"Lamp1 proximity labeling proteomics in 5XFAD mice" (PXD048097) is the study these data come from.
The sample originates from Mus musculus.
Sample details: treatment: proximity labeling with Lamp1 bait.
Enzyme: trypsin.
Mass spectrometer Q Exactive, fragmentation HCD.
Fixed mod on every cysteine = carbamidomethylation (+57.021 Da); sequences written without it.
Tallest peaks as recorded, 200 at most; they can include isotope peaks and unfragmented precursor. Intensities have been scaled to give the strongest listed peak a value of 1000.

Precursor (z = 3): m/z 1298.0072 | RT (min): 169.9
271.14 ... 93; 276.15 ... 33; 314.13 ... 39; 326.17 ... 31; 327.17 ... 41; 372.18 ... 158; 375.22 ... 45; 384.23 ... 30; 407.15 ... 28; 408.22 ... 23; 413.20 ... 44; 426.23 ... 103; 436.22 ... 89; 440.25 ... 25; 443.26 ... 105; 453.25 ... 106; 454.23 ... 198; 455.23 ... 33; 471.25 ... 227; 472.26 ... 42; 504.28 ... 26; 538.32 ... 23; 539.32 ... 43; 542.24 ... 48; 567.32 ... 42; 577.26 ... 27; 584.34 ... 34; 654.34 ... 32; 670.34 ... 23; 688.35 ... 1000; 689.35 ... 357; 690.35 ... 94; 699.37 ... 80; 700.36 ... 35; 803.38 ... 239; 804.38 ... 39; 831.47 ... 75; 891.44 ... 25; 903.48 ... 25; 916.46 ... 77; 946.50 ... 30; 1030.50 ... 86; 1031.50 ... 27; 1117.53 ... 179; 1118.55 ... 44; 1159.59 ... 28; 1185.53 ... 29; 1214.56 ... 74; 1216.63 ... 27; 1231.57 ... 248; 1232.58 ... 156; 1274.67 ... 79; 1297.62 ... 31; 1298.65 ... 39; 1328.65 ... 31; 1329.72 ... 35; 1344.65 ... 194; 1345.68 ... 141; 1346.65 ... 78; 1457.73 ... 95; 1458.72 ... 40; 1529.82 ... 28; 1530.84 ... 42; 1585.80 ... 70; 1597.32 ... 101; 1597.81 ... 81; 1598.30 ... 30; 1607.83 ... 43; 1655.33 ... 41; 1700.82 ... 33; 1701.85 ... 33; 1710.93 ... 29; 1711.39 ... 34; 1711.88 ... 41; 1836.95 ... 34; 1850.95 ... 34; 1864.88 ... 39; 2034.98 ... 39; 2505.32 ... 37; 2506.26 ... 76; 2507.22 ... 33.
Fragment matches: 688.35 is y6+ | 689.35 is y6+ isotope | 1231.57 is y11+ | 803.38 is y7+ | 471.25 is b5+ | 454.23 is b5-NH3+ | 1344.65 is y12+ | 1117.53 is y10+ | 372.18 is b4+ | 1232.58 is y11+ isotope | 453.25 is b5-H2O+ | 443.26 is a5+ | 1597.32 is y29++ | 1457.73 is y13+ | 690.35 is y6+ 2nd isotope | 271.14 is internal-GNV | 1030.50 is y9+ | 1597.81 is y29++ isotope | 699.37 is b7+ | 1274.67 is b24++ | 916.46 is y8+ | 1214.56 is y11-NH3+ | 1585.80 is y14+ | 375.22 is y3+ | 413.20 is internal-LDPS | 567.32 is b6-NH3+ | 472.26 is b5+ isotope | 1711.88 is y31++ isotope | 804.38 is y7+ isotope | 314.13 is internal-PSE | 584.34 is b6+ | 1711.39 is y31++ | 455.23 is b5-NH3+ isotope | 1700.82 is y15+ | 276.15 is y2+ | 1328.65 is y24++ | 326.17 is internal-IDP | 384.23 is internal-LGNV | 407.15 is internal-YDQ | 1529.82 is b15+ | 1031.50 is y9+ isotope | 538.32 is internal-PLDVI | 670.34 is y6-H2O+
Peptide matches:
1) SLGNVIDPLDVIHGVSLQ[Deamidated]GLYDQLLNSNLDPSEVEK	45%
2) SLGNVIDPLDVIHGVSLQGLYDQ[Deamidated]LLNSNLDPSEVEK	10%